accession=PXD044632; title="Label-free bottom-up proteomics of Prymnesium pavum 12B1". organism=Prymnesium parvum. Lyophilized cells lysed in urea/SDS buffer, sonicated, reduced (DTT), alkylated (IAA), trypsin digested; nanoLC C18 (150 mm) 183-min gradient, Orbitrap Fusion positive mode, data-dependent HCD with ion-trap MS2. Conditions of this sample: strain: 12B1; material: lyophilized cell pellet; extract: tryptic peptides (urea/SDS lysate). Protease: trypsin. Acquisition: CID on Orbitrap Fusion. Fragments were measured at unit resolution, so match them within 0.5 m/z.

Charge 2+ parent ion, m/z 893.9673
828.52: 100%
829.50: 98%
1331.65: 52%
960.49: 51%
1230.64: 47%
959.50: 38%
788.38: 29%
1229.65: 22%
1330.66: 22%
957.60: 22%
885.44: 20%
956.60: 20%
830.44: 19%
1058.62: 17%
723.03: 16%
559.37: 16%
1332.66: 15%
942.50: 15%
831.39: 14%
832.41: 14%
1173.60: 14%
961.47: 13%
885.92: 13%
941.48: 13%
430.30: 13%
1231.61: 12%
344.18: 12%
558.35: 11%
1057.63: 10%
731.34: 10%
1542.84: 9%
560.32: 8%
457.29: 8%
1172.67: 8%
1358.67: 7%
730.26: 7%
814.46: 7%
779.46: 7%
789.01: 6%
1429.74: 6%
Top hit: VIMITGDTQPTAEAIAR
ID confidence: near certain, 99%
Mods: none
Elemental formula: C76H131N21O26S
Monoisotopic mass: 1785.9295 Da
Precursor mass error: -5.3 ppm
Matched intensity: 43%
From protein: P-type Ca(2+) transporter (AB1Y20_021595, A0AB34JMQ3)
Organism: Prymnesium parvum
Measured neutral mass: 1785.920 Da
Matched peaks: 828.52: y8+; 959.50: b9+; 788.38: y15++; 1229.65: y12+; 1330.66: y13+; 956.60: y9+; 559.37: y5+; 942.50: b9-NH3+; 941.48: b9-H2O+; 430.30: y4+; 344.18: b3+; 558.35: b5+; 1057.63: y10+; 731.34: y7+; 457.29: b4+; 1172.67: y11+; 730.26: b7+; 814.46: b8-NH3+